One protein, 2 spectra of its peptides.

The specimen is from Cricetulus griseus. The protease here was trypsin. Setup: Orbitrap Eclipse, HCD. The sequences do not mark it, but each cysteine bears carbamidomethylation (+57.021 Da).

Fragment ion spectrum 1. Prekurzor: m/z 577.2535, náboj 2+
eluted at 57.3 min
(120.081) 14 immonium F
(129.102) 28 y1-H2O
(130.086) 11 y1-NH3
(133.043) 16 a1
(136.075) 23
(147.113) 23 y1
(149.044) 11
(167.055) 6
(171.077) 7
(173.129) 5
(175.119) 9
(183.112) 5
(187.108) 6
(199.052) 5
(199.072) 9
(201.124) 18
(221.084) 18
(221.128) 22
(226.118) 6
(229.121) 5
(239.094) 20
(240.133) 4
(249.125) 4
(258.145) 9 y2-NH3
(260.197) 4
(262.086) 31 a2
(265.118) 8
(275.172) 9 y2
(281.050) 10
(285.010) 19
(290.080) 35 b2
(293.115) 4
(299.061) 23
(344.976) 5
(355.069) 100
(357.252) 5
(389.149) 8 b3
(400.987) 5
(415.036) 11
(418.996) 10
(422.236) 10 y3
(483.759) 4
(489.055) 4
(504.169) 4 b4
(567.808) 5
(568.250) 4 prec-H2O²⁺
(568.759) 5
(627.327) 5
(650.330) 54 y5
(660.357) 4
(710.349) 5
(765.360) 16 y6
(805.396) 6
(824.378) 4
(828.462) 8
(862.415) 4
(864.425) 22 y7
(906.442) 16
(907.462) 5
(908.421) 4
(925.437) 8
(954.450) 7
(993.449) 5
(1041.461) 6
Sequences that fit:
- CEVDPMFQK [almost certain]

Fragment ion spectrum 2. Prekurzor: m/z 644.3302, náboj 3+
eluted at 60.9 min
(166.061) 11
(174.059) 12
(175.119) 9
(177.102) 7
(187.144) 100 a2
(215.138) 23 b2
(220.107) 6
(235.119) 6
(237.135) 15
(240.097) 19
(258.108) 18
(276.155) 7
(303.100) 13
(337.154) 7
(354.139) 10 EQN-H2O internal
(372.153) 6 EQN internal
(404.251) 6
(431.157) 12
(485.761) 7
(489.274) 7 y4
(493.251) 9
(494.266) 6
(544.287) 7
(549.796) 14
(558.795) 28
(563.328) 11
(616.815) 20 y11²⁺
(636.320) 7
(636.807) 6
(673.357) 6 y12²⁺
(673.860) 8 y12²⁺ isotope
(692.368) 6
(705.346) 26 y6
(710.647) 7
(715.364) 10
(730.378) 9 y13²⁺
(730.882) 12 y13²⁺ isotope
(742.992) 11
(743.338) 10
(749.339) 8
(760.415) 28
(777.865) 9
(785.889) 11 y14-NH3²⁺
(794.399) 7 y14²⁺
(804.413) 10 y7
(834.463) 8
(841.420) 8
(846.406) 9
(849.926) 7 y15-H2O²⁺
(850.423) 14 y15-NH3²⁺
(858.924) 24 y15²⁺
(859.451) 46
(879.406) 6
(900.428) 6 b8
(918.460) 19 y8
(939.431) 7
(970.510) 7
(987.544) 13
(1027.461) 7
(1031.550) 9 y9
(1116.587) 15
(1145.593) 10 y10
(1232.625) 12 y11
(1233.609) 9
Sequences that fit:
- TIEQNLSNINVSEADRK [almost certain]

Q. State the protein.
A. Condensin complex subunit 2 (Ncaph, A0A9J7JTW2).

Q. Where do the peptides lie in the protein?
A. TIEQNLSNINVSEADRK (216-232), CEVDPMFQK (233-241).

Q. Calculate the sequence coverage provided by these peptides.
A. Out of 734 residues, 26; that is 4%.